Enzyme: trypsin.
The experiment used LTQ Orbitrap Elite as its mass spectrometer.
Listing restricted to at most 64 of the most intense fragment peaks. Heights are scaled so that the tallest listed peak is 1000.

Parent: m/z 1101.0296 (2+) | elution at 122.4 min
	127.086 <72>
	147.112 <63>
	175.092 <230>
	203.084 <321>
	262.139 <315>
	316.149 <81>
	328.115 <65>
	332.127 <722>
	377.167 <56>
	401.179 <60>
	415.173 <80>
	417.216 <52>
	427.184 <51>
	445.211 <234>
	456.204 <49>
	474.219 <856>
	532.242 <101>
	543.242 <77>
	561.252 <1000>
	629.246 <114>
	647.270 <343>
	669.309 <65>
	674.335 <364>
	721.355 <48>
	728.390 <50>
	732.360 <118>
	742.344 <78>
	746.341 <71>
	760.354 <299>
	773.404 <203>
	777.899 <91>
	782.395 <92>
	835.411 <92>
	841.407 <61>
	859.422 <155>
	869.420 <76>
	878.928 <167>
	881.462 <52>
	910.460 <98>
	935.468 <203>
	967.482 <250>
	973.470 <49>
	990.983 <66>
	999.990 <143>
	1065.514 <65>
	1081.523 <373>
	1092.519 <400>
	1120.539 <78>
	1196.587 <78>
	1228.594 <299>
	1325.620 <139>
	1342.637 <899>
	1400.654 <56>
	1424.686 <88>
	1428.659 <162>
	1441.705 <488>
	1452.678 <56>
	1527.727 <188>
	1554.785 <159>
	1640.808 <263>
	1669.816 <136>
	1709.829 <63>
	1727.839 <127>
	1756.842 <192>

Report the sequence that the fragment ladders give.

Since the precursor at m/z 1101.0296 has charge 2+, its neutral mass is 2200.045 Da.

Here is the y series, read from the C-terminus and starting from water plus a proton (19.018):
y1 147.112: +128.094 = K
y2 262.139: +115.027 = D
y3 377.167: +115.028 = D
y4 474.219: +97.052 = P
y5 561.252: +87.033 = S
y6 674.335: +113.083 = L/I
y7 773.404: +99.069 = V
y8 910.460: +137.056 = H
y9 967.482: +57.022 = G
y10 1081.523: +114.041 = N
y11 1228.594: +147.071 = F
y12 1342.637: +114.043 = N
y13 1441.705: +99.068 = V
y14 1554.785: +113.080 = L/I
y15 1669.816: +115.031 = D
y16 1756.842: +87.026 = S
Step from the final y ion to the whole peptide (MH+): 444.21 = an open gap

b ladder as read from the N-terminus, with a proton (1.007) as the base:
b2 203.084: +202.077 = a gap, perhaps A + M, or D + S, or T + T
b3 332.127: +129.043 = E
b4 445.211: +113.084 = L/I
b5 532.242: +87.031 = S
b6 647.270: +115.028 = D
b7 760.354: +113.084 = L/I
b8 859.422: +99.068 = V
b9 973.470: +114.048 = N
b10 1120.539: +147.069 = F
b? 1428.659: +308.120 = an open gap
b? 1527.727: +99.068 = V
b? 1640.808: +113.081 = L/I
b? 1727.839: +87.031 = S

So far the sequence reads [202.077 Da]ELSDLVNFNGHVLSPDDK, with masses in place of the unread parts. Any L could be I.

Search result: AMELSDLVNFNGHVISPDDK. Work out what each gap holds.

Gap 202.077 -> AM (202.078)
Peptide mass: 2200.047 Da (calculated).

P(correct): 0.99
Peak identities: 147.112 (y1); 175.092 (a2); 203.084 (b2); 262.139 (y2); 316.149 (internal LSD); 328.115 (internal PDD); 332.127 (b3); 377.167 (y3); 417.216 (a4); 445.211 (b4); 456.204 (y4-H2O); 474.219 (y4); 532.242 (b5); 543.242 (y5-H2O); 561.252 (y5); 647.270 (b6); 674.335 (y6); 721.355 (y13²⁺); 732.360 (a7); 742.344 (b7-H2O); 760.354 (b7); 773.404 (y7); 777.899 (y14²⁺); 835.411 (y15²⁺); 841.407 (b8-H2O); 859.422 (b8); 878.928 (y16²⁺); 910.460 (y8); 935.468 (y17²⁺); 967.482 (y9); 973.470 (b9); 990.983 (y18-H2O²⁺); 999.990 (y18²⁺); 1065.514 (y19²⁺); 1081.523 (y10); 1092.519 (precursor-NH3²⁺); 1120.539 (b10); 1228.594 (y11); 1325.620 (y12-NH3); 1342.637 (y12); 1400.654 (a13); 1424.686 (y13-NH3); 1428.659 (b13); 1441.705 (y13); 1527.727 (b14); 1554.785 (y14); 1640.808 (b15); 1669.816 (y15); 1709.829 (b16-H2O); 1727.839 (b16); 1756.842 (y16)